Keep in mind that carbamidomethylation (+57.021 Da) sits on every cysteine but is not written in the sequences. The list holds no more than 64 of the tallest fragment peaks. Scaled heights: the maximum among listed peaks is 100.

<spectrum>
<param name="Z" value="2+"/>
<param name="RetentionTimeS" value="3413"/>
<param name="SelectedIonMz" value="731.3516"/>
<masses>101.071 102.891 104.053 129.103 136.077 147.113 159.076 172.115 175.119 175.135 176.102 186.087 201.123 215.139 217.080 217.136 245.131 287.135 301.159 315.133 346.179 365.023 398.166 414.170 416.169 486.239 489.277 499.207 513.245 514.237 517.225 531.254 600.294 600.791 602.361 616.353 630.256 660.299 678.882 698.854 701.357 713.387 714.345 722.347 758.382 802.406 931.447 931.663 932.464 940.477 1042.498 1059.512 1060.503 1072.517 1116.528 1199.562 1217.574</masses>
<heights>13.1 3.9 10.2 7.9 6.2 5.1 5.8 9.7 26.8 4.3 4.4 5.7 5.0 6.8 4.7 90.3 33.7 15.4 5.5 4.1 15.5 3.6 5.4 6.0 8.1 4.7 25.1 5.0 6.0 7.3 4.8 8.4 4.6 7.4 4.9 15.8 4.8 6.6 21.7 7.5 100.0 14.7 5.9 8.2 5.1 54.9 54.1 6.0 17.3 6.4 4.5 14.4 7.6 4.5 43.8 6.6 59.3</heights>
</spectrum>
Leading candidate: MITGQETPDGGSIR - confident, 99%
Modifications: none | Formula: C59H100N18O23S | Matched intensity: 73% | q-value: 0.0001 | Measured neutral mass: 1460.689 Da | Stretches of unproven order: M1-I2, P8-D9, G10-I13
Fragment annotation: [(101.07, "immonium Q"), (104.05, "immonium M"), (159.08, "internal TG"), (175.12, "y1"), (186.09, "internal GQ"), (201.12, "internal SI"), (215.14, "internal IT"), (217.14, "a2"), (245.13, "b2"), (287.14, "internal TGQ"), (346.18, "b3"), (489.28, "y5"), (513.25, "b5-H2O"), (514.24, "b5-NH3"), (531.25, "b5"), (660.30, "b6"), (701.36, "y7"), (722.35, "precursor-H2O++"), (802.41, "y8"), (931.45, "y9"), (1059.51, "y10"), (1116.53, "y11"), (1199.56, "y12-H2O"), (1217.57, "y12")]

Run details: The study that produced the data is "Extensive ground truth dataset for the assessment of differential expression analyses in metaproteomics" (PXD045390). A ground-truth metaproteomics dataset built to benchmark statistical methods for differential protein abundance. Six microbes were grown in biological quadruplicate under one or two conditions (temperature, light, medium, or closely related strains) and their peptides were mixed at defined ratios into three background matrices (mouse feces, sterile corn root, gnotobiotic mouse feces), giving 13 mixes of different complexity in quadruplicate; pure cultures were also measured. The sample was digested using trypsin. MS/MS on Orbitrap Exploris 480, fragmentation by HCD.